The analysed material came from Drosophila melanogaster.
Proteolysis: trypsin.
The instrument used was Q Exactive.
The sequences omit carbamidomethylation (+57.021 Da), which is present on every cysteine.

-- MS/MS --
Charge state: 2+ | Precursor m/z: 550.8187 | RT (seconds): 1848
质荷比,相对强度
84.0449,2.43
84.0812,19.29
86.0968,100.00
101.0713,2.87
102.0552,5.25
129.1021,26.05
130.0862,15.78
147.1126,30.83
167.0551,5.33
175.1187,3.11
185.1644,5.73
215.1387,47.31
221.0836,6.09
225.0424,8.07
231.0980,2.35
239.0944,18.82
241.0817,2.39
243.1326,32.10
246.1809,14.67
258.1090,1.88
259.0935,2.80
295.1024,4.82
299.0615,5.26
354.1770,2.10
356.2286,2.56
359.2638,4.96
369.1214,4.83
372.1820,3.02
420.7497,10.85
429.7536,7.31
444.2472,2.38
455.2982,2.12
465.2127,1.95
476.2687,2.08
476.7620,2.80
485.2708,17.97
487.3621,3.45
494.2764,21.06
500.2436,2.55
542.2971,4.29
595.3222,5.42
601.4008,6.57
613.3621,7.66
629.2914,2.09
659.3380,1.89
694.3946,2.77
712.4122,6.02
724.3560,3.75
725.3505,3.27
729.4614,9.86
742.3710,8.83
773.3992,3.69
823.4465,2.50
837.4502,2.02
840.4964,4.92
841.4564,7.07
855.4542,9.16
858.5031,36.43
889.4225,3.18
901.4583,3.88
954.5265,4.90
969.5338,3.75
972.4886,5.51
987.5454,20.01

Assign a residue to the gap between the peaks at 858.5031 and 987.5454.
It works out to 129.0423, which fits glutamate (E) (residue mass 129.0426).

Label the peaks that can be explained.
147.1126 y1 +K
246.1809 y2 +V
359.2638 y3 +I
487.3621 y4 +K
601.4008 y5 +N
729.4614 y6 +Q
858.5031 y7 +E
429.7536 y7^2+
987.5454 y8 +E
494.2764 y8^2+
243.1326 b2 +IE
372.1820 b3 +E
742.3710 b6 +QNK
855.4542 b7 +I
954.5265 b8 +V
129.1021 y1-H2O
130.0862 y1-NH3
840.4964 y7-H2O
420.7497 y7-H2O^2+
969.5338 y8-H2O
485.2708 y8-H2O^2+
724.3560 b6-H2O
725.3505 b6-NH3
837.4502 b7-H2O
215.1387 a2
542.2971 p-NH3^2+
231.0980 internal-EE-CO
241.0817 internal-EE-H2O
258.1090 internal-EQ
259.0935 internal-EE
356.2286 internal-NKI
455.2982 internal-NKIV
500.2436 internal-EQNK
84.0449 imm. E-H2O
84.0812 imm. K-NH3
86.0968 imm. L/I
101.0713 imm. Q
102.0552 imm. E

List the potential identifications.
IEEQNKIVK (confidence 99%)

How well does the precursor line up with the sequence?
The error is -0.8 ppm, given a calculated m/z of 550.8191.